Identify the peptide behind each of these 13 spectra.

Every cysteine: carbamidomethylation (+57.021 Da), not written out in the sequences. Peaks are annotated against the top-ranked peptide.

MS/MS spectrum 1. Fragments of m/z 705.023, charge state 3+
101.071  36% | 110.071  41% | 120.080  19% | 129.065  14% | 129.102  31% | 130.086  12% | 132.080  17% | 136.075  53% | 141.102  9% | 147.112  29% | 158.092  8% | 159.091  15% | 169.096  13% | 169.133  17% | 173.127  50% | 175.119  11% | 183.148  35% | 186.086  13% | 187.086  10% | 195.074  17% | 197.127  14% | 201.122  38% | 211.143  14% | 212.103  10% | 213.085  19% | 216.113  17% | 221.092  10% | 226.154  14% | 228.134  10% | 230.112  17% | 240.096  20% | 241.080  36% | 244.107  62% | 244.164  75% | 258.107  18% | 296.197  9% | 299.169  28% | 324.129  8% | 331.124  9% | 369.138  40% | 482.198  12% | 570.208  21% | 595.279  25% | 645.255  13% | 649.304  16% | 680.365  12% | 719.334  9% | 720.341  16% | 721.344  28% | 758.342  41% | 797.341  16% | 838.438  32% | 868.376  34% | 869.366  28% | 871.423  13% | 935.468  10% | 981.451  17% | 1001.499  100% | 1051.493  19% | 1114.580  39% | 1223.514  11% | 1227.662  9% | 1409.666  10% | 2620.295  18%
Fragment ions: 1001.499 [y9]; 244.164 [y2]; 136.075 [imm. Y]; 110.071 [imm. H]; 369.138 [b3-NH3]; 1114.580 [y10]; 101.071 [a1]; 241.080 [b2-NH3]; 183.148 [int(IP-CO)]; 868.376 [b8-H2O]; 838.438 [y8]; 129.102 [y1-H2O]; 147.112 [y1]; 869.366 [b8-NH3]; 299.169 [int(INA)]; 570.208 [b5-H2O]; 240.096 [b2-H2O]; 258.107 [b2]; 230.112 [a2]; 981.451 [b9-H2O]; 797.341 [b7-H2O]; 226.154 [y2-H2O]; 211.143 [int(IP)]; 186.086 [int(NA)]; 130.086 [y1-NH3]; 680.365 [y6]; 221.092 [int(YG)]; 228.134 [int(IN)]; 331.124 [int(QSD)]; 1227.662 [y11]; 158.092 [int(NA-CO)]; 324.129 [int(HGE)]
Plausible peptides:
  QEQSDINALIYGTHGEIPK (prob. 90%)
Monoisotopic mass: 2112.0487 Da
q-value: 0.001
Neutral mass: 2112.047 Da

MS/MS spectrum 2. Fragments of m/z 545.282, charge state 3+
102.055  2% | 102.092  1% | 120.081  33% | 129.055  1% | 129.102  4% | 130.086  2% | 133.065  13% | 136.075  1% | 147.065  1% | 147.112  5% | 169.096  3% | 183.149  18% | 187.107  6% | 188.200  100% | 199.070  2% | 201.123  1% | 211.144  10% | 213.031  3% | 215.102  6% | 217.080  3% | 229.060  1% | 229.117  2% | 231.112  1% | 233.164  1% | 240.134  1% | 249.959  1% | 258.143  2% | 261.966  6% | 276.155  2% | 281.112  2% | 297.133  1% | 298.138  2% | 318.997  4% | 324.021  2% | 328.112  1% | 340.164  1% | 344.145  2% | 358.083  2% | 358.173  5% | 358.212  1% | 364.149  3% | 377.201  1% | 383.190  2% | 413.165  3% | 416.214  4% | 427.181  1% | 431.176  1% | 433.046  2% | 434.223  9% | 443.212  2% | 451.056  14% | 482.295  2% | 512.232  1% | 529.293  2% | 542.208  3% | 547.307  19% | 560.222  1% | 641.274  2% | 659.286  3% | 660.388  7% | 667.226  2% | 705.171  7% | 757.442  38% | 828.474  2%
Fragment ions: 757.442 [y7]; 120.081 [imm. F]; 547.307 [y5]; 434.223 [y4]; 660.388 [y6]; 215.102 [b2]; 187.107 [a2]; 147.112 [y1]; 416.214 [y4-H2O]; 129.102 [y1-H2O]; 659.286 [b6]; 364.149 [int(SEF)]; 258.143 [y2-H2O]; 344.145 [int(DVE)]; 102.055 [imm. E]; 641.274 [b6-H2O]; 443.212 [b4]; 529.293 [y5-H2O]; 276.155 [y2]; 828.474 [y8]; 130.086 [y1-NH3]; 482.295 [int(PIIGT)]; 377.201 [y3]; 431.176 [int(DVES)]; 512.232 [b5-H2O]
Plausible peptides:
  VDVESEFAPIIGTEK (prob. 99%)
Monoisotopic mass: 1632.8247 Da
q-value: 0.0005
Neutral mass: 1632.824 Da

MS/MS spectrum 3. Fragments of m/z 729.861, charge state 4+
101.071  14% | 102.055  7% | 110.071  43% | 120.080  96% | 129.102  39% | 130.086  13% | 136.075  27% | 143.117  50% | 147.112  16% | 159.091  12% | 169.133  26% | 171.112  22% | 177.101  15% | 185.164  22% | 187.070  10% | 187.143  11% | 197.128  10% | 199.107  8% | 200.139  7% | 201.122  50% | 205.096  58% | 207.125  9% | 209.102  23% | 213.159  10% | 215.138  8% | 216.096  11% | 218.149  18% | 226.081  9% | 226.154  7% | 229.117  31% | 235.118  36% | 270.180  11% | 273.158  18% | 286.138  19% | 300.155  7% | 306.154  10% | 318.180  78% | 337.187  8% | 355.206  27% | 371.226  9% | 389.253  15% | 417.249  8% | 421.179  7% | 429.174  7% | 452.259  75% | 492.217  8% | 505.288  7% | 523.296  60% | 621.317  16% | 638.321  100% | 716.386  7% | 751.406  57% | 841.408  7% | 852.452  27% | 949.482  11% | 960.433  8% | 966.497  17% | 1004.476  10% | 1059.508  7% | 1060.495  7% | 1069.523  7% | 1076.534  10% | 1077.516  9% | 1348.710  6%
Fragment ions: 638.321 [y6]; 120.080 [imm. F]; 318.180 [b3]; 452.259 [y4]; 523.296 [y5]; 205.096 [b2]; 751.406 [y7]; 201.122 [y2-NH3]; 143.117 [int(GI-CO)]; 110.071 [imm. H]; 129.102 [y1-H2O]; 235.118 [int(PH)]; 229.117 [int(VE)]; 852.452 [y8]; 355.206 [y3]; 136.075 [imm. Y]; 209.102 [int(HA)]; 171.112 [int(GI)]; 185.164 [int(IV-CO)]; 286.138 [int(VEG)]; 218.149 [y2]; 966.497 [y9]; 147.112 [y1]; 177.101 [a2]; 389.253 [a4]; 101.071 [imm. Q]; 130.086 [y1-NH3]; 187.143 [int(TI-CO)]; 270.180 [int(GIV)]; 216.096 [int(NT)]; 213.159 [int(IV)]; 306.154 [int(APH)]; 1076.534 [y10-H2O]; 197.128 [int(TI-H2O)]; 187.070 [int(EG)]; 207.125 [int(PH-CO)]; 417.249 [b4]; 215.138 [int(TI)]; 102.055 [imm. E]; 421.179 [int(DAPH)]; 200.139 [y2-H2O]; 300.155 [int(EGL)]
Plausible peptides:
  FGIVEGLM[+15.9949]TTIHAYTGDQNTLDAPHAK (prob. 99%)
Monoisotopic mass: 2915.4124 Da
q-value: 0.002
Neutral mass: 2915.415 Da

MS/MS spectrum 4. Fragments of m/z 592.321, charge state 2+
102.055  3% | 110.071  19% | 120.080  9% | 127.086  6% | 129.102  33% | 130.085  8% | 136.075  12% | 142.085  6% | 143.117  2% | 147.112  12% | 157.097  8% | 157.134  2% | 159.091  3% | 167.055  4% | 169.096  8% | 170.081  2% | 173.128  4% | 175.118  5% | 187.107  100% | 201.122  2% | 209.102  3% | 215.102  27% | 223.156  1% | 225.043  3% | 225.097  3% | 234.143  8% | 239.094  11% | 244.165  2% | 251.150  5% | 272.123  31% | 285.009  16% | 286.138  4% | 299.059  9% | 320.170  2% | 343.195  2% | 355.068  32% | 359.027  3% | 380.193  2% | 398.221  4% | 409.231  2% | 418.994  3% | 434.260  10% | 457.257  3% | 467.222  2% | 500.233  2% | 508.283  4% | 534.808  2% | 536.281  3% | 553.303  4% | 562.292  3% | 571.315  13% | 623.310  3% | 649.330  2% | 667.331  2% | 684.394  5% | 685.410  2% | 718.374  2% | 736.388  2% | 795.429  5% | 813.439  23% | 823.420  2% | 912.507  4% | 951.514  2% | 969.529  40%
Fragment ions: 187.107 [a2]; 969.529 [y9]; 129.102 [y1-H2O]; 272.123 [b3]; 215.102 [b2]; 813.439 [y7]; 110.071 [imm. H]; 571.315 [y5]; 147.112 [y1]; 434.260 [y4]; 157.097 [int(VG)]; 234.143 [y2]; 130.085 [y1-NH3]; 684.394 [y6]; 795.429 [y7-H2O]; 251.150 [int(LH)]; 912.507 [y8]; 398.221 [y7-H2O(2+)]; 286.138 [int(GVE)]; 553.303 [y5-H2O]; 173.128 [int(SL-CO)]; 102.055 [imm. E]; 225.097 [int(HS)]; 380.193 [int(ELH)]; 951.514 [y9-H2O]; 467.222 [int(ELHS)]; 500.233 [b5]; 201.122 [int(SL)]; 534.808 [y10(2+)]; 223.156 [int(LH-CO)]
Plausible peptides:
  DVGVELHSLSK (prob. 99%)
Monoisotopic mass: 1182.6245 Da
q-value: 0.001
Neutral mass: 1182.627 Da

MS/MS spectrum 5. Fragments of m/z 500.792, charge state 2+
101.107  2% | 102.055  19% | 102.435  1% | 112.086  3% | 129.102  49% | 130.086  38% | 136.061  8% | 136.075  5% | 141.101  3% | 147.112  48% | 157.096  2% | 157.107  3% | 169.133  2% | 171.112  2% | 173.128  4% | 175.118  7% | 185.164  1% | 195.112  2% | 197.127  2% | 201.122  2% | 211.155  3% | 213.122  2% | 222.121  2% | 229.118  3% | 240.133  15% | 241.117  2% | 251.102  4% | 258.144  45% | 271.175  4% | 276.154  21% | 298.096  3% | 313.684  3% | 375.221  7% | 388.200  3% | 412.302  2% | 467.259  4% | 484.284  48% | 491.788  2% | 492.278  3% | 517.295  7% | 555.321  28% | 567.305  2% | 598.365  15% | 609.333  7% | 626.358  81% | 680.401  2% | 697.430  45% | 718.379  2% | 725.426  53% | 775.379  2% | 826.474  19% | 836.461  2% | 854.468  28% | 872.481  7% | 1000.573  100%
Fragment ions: 1000.573 [parent]; 626.358 [b6]; 725.426 [b7]; 129.102 [y1-H2O]; 484.284 [b4]; 147.112 [y1]; 258.144 [y2-H2O]; 697.430 [a7]; 130.086 [y1-NH3]; 854.468 [b8]; 555.321 [b5]; 276.154 [y2]; 102.055 [imm. E]; 826.474 [a8]; 598.365 [a6]; 517.295 [y5]; 609.333 [b6-NH3]; 375.221 [y3]; 467.259 [b4-NH3]; 313.684 [b6(2+)]; 112.086 [imm. R-NH3]; 229.118 [int(LD)]; 492.278 [parent-NH3(2+)]; 101.107 [imm. K]; 171.112 [int(AV)]; 491.788 [parent-H2O(2+)]; 836.461 [b8-H2O]; 201.122 [int(LD-CO)]
Plausible peptides:
  RVLDAAVEK (prob. 98%)
Monoisotopic mass: 999.5713 Da
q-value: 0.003
Neutral mass: 999.569 Da

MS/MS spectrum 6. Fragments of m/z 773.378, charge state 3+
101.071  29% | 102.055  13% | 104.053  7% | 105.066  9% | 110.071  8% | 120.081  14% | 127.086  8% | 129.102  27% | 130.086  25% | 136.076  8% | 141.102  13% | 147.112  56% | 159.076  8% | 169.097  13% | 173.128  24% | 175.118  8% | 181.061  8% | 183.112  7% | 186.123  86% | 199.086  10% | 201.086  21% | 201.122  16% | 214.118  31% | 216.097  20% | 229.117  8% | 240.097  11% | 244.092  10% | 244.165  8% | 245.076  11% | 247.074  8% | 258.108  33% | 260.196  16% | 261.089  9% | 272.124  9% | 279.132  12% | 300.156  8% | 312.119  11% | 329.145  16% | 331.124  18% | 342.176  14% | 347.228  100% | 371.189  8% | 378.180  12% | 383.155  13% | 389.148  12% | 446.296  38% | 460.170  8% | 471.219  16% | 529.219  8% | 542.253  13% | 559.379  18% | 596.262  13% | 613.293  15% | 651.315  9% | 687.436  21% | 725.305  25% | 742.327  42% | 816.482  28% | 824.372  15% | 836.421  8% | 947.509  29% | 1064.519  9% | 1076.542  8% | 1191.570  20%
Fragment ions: 347.228 [y3]; 186.123 [a2]; 147.112 [y1]; 742.327 [b7]; 446.296 [y4]; 258.108 [int(QE)]; 214.118 [b2]; 101.071 [imm. Q]; 816.482 [y7]; 129.102 [y1-H2O]; 130.086 [y1-NH3]; 725.305 [b7-NH3]; 173.128 [int(SL-CO)]; 201.086 [int(EA)]; 687.436 [y6]; 216.097 [int(SQ)]; 331.124 [int(SQD)]; 559.379 [y5]; 260.196 [y2]; 329.145 [int(QEA)]; 471.219 [b4]; 201.122 [int(SL)]; 613.293 [b6]; 824.372 [b8-NH3]; 342.176 [b3]; 596.262 [b6-NH3]; 102.055 [imm. E]; 542.253 [b5]; 389.148 [int(MEQ)]; 245.076 [int(DE)]; 240.097 [int(QE-H2O)]; 244.092 [int(QD)]; 651.315 [y11-H2O(2+)]; 272.124 [int(EAA)]; 261.089 [int(EM)]; 371.189 [int(EQI)]; 159.076 [int(AS)]; 229.117 [int(EV)]; 460.170 [int(SQDE)]; 300.156 [int(AEV)]; 104.053 [imm. M]; 183.112 [int(SL-H2O)]
Plausible peptides:
  NVQEAAEVASQDEMEQIVSLK (prob. 99%)
Monoisotopic mass: 2317.1108 Da
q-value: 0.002
Neutral mass: 2317.112 Da

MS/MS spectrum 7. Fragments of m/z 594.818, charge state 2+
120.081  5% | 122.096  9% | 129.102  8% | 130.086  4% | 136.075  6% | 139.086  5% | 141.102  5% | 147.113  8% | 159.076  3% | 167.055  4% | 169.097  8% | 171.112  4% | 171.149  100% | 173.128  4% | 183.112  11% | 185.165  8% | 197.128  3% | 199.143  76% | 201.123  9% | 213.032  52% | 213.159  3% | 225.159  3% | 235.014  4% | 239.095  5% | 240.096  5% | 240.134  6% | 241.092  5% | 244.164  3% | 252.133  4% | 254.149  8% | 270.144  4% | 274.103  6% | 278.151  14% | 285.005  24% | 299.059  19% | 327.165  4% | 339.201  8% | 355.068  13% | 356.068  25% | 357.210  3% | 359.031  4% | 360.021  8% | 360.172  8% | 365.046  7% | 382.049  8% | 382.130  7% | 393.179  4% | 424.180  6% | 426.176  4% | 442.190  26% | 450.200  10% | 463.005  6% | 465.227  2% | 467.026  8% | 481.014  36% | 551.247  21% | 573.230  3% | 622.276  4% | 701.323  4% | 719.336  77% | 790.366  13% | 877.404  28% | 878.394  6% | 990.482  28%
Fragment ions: 171.149 [a2]; 719.336 [y7]; 199.143 [b2]; 877.404 [y9]; 990.482 [y10]; 442.190 [int(PATGD)]; 551.247 [y5]; 278.151 [y2]; 790.366 [y8]; 183.112 [int(IS-H2O)]; 450.200 [y4]; 201.123 [int(IS)]; 169.097 [int(AP)]; 129.102 [y1-H2O]; 147.113 [y1]; 185.165 [int(VI-CO)]; 360.172 [y7(2+)]; 240.134 [int(APA)]; 274.103 [int(TGD)]; 141.102 [int(AP-CO)]; 173.128 [int(IS-CO)]; 252.133 [int(PAT-H2O)]; 393.179 [y3]; 130.086 [y1-NH3]; 622.276 [y6]; 270.144 [int(PAT)]; 701.323 [y7-H2O]; 327.165 [int(SAPA)]; 159.076 [int(SA)]; 573.230 [int(PATGDM)]; 213.159 [int(VI)]
Plausible peptides:
  VVISAPATGDMK (prob. 99%)
Monoisotopic mass: 1187.6220 Da
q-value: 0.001
Neutral mass: 1187.621 Da

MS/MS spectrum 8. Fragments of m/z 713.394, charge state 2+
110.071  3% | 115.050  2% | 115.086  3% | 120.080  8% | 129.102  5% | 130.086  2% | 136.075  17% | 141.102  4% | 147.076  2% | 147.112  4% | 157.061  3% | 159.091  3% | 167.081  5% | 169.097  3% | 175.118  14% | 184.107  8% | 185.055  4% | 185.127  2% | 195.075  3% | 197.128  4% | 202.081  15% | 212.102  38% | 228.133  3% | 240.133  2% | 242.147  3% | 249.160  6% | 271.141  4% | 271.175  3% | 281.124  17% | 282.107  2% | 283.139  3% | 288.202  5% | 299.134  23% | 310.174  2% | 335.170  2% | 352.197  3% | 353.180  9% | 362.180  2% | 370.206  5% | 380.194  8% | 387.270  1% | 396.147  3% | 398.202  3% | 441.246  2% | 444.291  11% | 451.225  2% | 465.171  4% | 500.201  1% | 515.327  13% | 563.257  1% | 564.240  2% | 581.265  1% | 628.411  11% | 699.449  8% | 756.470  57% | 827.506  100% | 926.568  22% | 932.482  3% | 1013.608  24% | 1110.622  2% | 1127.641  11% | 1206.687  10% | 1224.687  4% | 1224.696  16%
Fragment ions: 827.506 [y9]; 756.470 [y8]; 212.102 [int(NP)]; 1013.608 [y11]; 299.134 [b3]; 926.568 [y10]; 281.124 [b3-H2O]; 1224.696 [y13]; 202.081 [b2]; 175.118 [y1]; 515.327 [y5]; 444.291 [y4]; 628.411 [y6]; 1127.641 [y12]; 1206.687 [y13-H2O]; 184.107 [int(NP-CO)]; 699.449 [y7]; 288.202 [y2]; 185.055 [b2-NH3]; 271.141 [a3]; 242.147 [int(GAL)]; 398.202 [int(PNSV)]; 396.147 [b4-NH3]; 271.175 [y2-NH3]; 228.133 [int(VAG)]; 282.107 [b3-NH3]; 185.127 [int(AL)]; 1110.622 [y12-NH3]; 387.270 [y3]; 581.265 [b6-H2O]
Plausible peptides:
  SNPNSVAGALAGVLR (prob. 99%)
Monoisotopic mass: 1424.7736 Da
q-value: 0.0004
Neutral mass: 1424.773 Da

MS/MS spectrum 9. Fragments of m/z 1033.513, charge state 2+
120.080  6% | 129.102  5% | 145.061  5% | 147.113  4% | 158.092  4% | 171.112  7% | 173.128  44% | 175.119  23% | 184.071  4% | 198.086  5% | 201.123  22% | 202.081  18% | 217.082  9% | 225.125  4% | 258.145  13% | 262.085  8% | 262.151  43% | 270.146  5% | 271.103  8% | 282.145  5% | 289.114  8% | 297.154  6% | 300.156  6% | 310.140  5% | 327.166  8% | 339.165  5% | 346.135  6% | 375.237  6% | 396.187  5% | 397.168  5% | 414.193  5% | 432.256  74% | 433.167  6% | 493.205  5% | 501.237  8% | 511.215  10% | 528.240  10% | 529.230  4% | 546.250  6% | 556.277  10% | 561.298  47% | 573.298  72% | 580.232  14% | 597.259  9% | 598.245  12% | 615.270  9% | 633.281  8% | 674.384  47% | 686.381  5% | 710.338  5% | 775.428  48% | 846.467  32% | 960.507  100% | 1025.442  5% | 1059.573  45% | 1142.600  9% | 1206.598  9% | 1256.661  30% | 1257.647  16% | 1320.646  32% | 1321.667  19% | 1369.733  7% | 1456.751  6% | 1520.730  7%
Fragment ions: 960.507 [y9]; 432.256 [y4]; 775.428 [y7]; 674.384 [y6]; 561.298 [y5]; 1059.573 [y10]; 173.128 [a2]; 262.151 [y2]; 1320.646 [y12]; 846.467 [y8]; 1256.661 [y12-CH4SO]; 175.119 [y1]; 201.123 [b2]; 202.081 [int(SN)]; 258.145 [b3]; 528.240 [b6-H2O]; 615.270 [b7-H2O]; 1206.598 [y11]; 271.103 [int(SSN-H2O)]; 289.114 [int(SSN)]; 262.085 [int(NM[+15.9949])]; 633.281 [b7]; 327.166 [b4-H2O]; 1369.733 [y13-CH4SO]; 171.112 [int(LG)]; 375.237 [y3]; 300.156 [int(LEG)]; 346.135 [int(GSSN)]; 546.250 [b6]; 145.061 [int(GS)]; 282.145 [int(LEG-H2O)]; 414.193 [b5-H2O]; 184.071 [int(SN-H2O)]; 158.092 [y1-NH3]; 529.230 [b6-NH3]
Plausible peptides:
  SLGSSNSINM[+15.9949]VNATLEGLSR (prob. 99%)
Monoisotopic mass: 2065.0110 Da
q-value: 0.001
Neutral mass: 2065.011 Da

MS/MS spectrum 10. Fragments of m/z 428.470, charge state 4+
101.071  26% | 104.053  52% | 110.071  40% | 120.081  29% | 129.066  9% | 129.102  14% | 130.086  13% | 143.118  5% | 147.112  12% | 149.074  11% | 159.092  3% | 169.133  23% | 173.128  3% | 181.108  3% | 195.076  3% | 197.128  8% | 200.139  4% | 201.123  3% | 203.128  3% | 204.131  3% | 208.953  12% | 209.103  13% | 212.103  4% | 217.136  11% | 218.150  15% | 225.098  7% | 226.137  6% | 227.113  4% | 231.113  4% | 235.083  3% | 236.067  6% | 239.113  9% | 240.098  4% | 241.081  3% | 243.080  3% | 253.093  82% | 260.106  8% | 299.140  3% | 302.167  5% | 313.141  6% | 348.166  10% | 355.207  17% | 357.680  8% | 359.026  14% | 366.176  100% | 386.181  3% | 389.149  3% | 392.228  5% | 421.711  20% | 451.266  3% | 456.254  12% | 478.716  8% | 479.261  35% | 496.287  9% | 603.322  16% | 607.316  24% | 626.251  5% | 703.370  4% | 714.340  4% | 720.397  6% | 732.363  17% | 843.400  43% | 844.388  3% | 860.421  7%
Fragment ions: 366.176 [b3]; 253.093 [b2]; 104.053 [imm. M]; 843.400 [y7-NH3]; 110.071 [imm. H]; 479.261 [b4]; 120.081 [imm. F]; 101.071 [imm. Q]; 607.316 [b5]; 421.711 [y7-H2O(2+)]; 355.207 [y3]; 732.363 [y6]; 603.322 [y5]; 218.150 [y2]; 129.102 [y1-H2O]; 130.086 [y1-NH3]; 209.103 [int(HA)]; 456.254 [y4]; 147.112 [y1]; 348.166 [b3-H2O]; 239.113 [int(TH)]; 357.680 [y6-H2O(2+)]; 260.106 [int(MQ)]; 225.098 [a2]; 860.421 [y7]; 720.397 [b6]; 302.167 [y5(2+)]; 200.139 [y2-H2O]; 714.340 [y6-H2O]; 703.370 [b6-NH3]; 181.108 [int(HA-CO)]; 389.149 [int(MQE)]; 235.083 [b2-H2O]; 201.123 [y2-NH3]; 451.266 [a4]; 386.181 [int(FTH)]
Plausible peptides:
  DHLLQLMQEFTHAK (prob. 99%)
Monoisotopic mass: 1709.8559 Da
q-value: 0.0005
Neutral mass: 1709.851 Da

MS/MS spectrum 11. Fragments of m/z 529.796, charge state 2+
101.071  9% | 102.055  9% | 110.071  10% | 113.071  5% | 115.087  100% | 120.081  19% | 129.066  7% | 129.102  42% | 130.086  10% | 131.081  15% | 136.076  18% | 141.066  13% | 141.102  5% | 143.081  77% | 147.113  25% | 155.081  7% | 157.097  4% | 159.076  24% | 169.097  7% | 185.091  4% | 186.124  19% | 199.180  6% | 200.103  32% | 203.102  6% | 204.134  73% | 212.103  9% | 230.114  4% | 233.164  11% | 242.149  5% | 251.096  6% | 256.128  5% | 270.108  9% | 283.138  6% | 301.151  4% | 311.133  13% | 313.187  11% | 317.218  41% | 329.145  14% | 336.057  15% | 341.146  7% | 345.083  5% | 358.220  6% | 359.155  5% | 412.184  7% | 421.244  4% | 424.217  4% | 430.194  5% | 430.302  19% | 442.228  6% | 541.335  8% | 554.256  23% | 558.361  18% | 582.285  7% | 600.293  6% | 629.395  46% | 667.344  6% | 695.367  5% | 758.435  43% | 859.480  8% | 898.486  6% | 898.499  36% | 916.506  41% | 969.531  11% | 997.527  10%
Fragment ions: 115.087 [a2]; 143.081 [b2]; 204.134 [y2]; 629.395 [y6]; 758.435 [y7]; 129.102 [y1-H2O]; 916.506 [y9]; 317.218 [y3]; 898.499 [y9-H2O]; 200.103 [b3]; 147.113 [y1]; 159.076 [int(GT)]; 186.124 [y2-H2O]; 430.302 [y4]; 558.361 [y5]; 131.081 [int(GT-CO)]; 329.145 [int(EAQ)]; 311.133 [int(EAQ-H2O)]; 141.066 [int(GT-H2O)]; 313.187 [int(AQL)]; 969.531 [y10-H2O]; 130.086 [y1-NH3]; 102.055 [imm. E]; 212.103 [int(AGT-H2O)]; 101.071 [imm. Q]; 859.480 [y8]; 541.335 [y5-NH3]; 412.184 [b5-H2O]; 129.066 [int(AG)]; 442.228 [int(EAQL)]; 283.138 [b4-H2O]; 242.149 [int(QL)]; 430.194 [b5]; 359.155 [int(AGTE)]; 421.244 [y8-H2O(2+)]; 230.114 [int(AGT)]; 301.151 [b4]
Plausible peptides:
  AAGTEAQLLGK (prob. 99%)
Monoisotopic mass: 1057.5768 Da
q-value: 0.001
Neutral mass: 1057.577 Da

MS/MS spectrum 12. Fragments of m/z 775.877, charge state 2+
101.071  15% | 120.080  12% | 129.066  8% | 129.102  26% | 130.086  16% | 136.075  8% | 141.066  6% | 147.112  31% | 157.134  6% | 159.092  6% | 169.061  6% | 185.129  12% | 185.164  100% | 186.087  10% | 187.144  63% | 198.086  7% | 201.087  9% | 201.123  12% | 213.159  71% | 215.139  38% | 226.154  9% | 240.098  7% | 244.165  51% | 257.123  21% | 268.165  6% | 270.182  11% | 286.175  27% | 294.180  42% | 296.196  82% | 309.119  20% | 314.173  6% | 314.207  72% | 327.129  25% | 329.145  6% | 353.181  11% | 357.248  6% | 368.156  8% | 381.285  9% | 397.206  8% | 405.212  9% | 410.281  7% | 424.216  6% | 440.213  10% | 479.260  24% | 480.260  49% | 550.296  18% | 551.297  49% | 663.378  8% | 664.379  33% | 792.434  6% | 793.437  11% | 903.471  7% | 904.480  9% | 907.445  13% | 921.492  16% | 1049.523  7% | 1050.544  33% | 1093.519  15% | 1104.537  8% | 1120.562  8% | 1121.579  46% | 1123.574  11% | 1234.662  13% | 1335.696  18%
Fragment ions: 244.165 [y2]; 147.112 [y1]; 129.102 [y1-H2O]; 327.129 [b4-H2O]; 130.086 [y1-NH3]; 1093.519 [y9]; 907.445 [y8]; 440.213 [b5-H2O]; 226.154 [y2-H2O]; 136.075 [imm. Y]; 169.061 [b2-H2O]; 159.092 [imm. W]; 357.248 [y3]
Plausible peptides:
  EGGTIWSDNYAIPK (prob. 90%)
Monoisotopic mass: 1549.7413 Da
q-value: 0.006
Neutral mass: 1549.739 Da

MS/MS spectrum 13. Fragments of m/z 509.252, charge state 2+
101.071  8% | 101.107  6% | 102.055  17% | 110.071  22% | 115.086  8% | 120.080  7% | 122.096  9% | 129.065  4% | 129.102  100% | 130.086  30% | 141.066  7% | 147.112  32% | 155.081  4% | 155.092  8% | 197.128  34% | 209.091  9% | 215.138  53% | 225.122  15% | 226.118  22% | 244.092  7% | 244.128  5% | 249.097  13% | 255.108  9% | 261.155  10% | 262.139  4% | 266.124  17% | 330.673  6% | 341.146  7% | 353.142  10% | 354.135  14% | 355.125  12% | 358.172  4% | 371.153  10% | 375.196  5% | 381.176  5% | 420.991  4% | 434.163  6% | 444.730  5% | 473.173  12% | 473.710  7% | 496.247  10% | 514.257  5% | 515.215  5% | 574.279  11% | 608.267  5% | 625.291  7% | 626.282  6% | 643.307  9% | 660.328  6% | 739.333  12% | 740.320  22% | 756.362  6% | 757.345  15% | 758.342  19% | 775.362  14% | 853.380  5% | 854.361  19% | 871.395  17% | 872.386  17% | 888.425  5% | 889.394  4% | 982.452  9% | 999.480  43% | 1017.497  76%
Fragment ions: 129.102 [y1-H2O]; 1017.497 [parent]; 215.138 [a2]; 147.112 [y1]; 130.086 [y1-NH3]; 740.320 [b6-NH3]; 758.342 [y6-NH3]; 854.361 [b7-NH3]; 871.395 [b7]; 102.055 [a1]; 225.122 [b2-H2O]; 757.345 [b6]; 775.362 [y6]; 739.333 [b6-H2O]; 496.247 [b4-H2O]; 261.155 [y2]; 643.307 [b5]; 625.291 [b5-H2O]; 330.673 [y5(2+)]; 101.107 [imm. K]; 626.282 [b5-NH3]; 514.257 [b4]; 244.128 [y2-NH3]; 444.730 [y7(2+)]; 853.380 [b7-H2O]; 375.196 [y3]; 358.172 [y3-NH3]
Plausible peptides:
  ELDRENNK (prob. 99%)
Monoisotopic mass: 1016.4887 Da
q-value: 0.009
Neutral mass: 1016.489 Da

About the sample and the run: Digestion enzyme: trypsin. Instrument = Q Exactive. The software merged each recognised isotope cluster into one peak at charge 1.